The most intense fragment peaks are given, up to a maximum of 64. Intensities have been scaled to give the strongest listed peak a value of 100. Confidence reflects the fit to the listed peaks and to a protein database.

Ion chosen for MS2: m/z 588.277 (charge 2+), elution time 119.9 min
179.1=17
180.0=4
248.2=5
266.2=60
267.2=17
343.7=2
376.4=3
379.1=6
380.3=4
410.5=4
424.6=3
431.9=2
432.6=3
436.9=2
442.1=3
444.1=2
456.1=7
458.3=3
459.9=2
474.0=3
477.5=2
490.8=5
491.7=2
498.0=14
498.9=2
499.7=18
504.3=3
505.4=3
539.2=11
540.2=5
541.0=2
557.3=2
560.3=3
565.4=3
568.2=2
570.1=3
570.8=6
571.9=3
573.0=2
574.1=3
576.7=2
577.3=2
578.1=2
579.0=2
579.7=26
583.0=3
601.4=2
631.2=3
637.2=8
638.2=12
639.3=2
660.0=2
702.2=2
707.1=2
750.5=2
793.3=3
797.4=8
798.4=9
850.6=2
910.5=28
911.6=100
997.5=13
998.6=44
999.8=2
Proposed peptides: {"[+229.1629]-MLYC[+57.0215]ISC[+57.0215]": 0.95}
Molecular formula: C47[13C]4H83N10[15N]O14S3; Calculated mass: 1174.5388 Da; Matched intensity: 29%; Bond coverage: 5 of 6; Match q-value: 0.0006; Protein match: peptidylprolyl isomerase (PAPYR_3419, A0ABQ8UMI2); Termini: one end was not made by the enzyme
Peak assignments:
| m/z | ion |
|---|---|
| 266.2 | y2 |
| 910.5 | b5 |
| 179.1 | y1 |
| 997.5 | b6 |
| 539.2 | y4 |
| 797.4 | b4 |
| 379.1 | y3 |
| 540.2 | y4 iso1 |
| 248.2 | y2-H2O |
| 702.2 | y5 |

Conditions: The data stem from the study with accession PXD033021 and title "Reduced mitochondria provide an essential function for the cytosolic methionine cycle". Material from Paratrimastix pyriformis was analysed. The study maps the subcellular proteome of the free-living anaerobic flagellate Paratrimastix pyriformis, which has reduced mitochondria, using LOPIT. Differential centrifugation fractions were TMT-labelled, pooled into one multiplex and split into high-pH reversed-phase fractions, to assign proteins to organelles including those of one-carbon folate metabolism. Conditions of this sample: material: cells; tmt channels: differential centrifugation subcellular fractions (LOPIT). Proteolysis: trypsin. How were the spectra acquired? On Orbitrap Fusion, using CID. The fragment scans are low resolution (about ±0.5 m/z).